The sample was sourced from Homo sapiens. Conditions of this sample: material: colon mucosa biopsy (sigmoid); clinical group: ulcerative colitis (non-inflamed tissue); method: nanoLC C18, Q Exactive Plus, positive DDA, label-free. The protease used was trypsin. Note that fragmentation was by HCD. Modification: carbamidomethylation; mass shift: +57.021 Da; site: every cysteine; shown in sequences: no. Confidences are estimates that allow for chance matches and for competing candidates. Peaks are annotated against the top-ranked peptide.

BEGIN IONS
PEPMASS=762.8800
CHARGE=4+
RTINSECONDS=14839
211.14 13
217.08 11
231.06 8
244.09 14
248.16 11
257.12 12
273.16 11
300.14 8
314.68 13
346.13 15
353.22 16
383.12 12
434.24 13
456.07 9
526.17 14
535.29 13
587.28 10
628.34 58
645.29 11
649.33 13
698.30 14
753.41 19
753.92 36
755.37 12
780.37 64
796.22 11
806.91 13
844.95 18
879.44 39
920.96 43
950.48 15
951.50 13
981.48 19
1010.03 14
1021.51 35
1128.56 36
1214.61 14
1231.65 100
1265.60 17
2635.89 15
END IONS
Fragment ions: 248.16: y2, 434.24: y3, 535.29: y4, 649.33: y5, 780.37: y6, 879.44: y7, 950.48: y8, 1021.51: y9, 1231.65: y11, 844.95: y16++, 257.12: b3, 1214.61: y11-NH3, 698.30: b7-NH3, 211.14: internal PI, 217.08: internal ES, 244.09: internal EN, 273.16: internal SGK, 346.13: internal TED, 353.22: internal PIAA
Candidate: NAATEDLWESLENASGKPIAAVMNTWTK selected as M+1 (90%)
Modified residues: none
Monoisotopic mass: 3046.4706 Da
Cleavages seen: 11 of 27
Organism: Homo sapiens
Neutral mass: 3047.491 Da (M+1 peak)